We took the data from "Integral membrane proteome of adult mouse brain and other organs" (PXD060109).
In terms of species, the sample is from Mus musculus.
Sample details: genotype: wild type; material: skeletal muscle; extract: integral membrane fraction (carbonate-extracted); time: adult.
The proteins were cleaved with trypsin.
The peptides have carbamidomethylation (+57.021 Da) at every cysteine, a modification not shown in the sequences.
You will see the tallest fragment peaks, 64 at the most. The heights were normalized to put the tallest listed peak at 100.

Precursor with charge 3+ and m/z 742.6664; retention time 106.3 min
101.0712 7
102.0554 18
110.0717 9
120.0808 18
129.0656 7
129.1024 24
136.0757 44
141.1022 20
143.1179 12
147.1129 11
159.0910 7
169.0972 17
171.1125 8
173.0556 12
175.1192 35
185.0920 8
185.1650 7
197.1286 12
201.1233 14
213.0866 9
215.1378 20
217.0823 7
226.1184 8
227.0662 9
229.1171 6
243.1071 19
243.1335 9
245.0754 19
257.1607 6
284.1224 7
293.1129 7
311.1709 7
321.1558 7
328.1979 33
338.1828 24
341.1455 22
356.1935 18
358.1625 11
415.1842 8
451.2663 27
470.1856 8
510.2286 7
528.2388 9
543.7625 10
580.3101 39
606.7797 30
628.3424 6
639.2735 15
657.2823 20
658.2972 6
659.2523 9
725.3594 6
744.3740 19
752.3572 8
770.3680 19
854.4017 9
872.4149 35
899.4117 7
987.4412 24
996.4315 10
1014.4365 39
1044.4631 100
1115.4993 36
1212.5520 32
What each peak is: y1 +R 175.1192, y2 +Y 338.1828, y3 +L 451.2663, y4 +E 580.3101, y6 +EY 872.4149, y7 +D 987.4412, y8 +G 1044.4631, y9 +A 1115.4993, y10 +P 1212.5520, y10^2 606.7797, b2 +AG 129.0656, b4 +GG 243.1071, b5 +I 356.1935, b7 +GD 528.2388, b8 +E 657.2823, b9 +I 770.3680, b10 +E 899.4117, b11 +D 1014.4365, y2-NH3 321.1558, y5-H2O 725.3594, y6-H2O 854.4017, b7-H2O 510.2286, b8-H2O 639.2735, b9-H2O 752.3572, b11-H2O 996.4315, a2 101.0712, a5 328.1979, int. PA-CO 141.1022, int. GI-CO 143.1179, int. PA 169.0972, int. GI 171.1125, int. GD 173.0556, int. DP-CO 185.0920, int. DP 213.0866, int. EI-CO 215.1378, int. DE-CO 217.0823, int. PAG 226.1184, int. DE-H2O 227.0662, int. EI 243.1335, int. DE 245.0754, int. DPA 284.1224, int. EY 293.1129, int. DPAG 341.1455, int. DEI 358.1625, int. IGDE 415.1842, int. PAGDE 470.1856, imm(E) 102.0554, imm(Y) 136.0757
Hits:
- AGGGIGDEIEDPAGDEYELYR | 50%
- AGGGIGDEIEDPAGDEYEIYR | 50%